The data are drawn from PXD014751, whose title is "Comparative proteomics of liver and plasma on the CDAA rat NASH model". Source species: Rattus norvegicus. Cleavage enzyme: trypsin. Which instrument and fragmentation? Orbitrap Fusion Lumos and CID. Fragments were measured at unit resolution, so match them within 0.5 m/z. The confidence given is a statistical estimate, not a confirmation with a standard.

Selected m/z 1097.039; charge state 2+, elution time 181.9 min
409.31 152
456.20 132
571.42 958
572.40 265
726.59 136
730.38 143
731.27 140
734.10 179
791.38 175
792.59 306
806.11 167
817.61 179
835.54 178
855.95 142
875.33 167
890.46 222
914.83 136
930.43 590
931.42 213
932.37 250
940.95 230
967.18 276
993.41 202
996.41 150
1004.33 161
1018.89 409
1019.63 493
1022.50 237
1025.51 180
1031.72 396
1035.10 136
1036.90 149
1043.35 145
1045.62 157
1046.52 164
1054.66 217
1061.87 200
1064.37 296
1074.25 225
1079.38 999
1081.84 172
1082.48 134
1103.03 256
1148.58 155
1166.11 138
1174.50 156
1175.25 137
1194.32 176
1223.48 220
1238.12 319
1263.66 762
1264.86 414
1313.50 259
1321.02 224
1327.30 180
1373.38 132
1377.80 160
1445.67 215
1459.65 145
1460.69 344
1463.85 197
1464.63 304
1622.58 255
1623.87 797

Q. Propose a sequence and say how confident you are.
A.
#1 [TMT6plex]-ILDYGVEEDLSPEEAER (prob. 99%)

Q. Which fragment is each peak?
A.
b2: 456.20
b3: 571.42
b3 M+1: 572.40
y6: 730.38
b5: 791.38
y7: 817.61
b6: 890.46
y8: 930.43
y8 M+1: 931.42
b7: 1019.63
y9: 1045.62
b8: 1148.58
y10: 1174.50
b9: 1263.66
b11-H2O: 1445.67
y13: 1459.65
b11: 1463.85
y14: 1622.58

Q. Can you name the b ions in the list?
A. b2, b3, b5, b6, b7, b8, b9 and b11.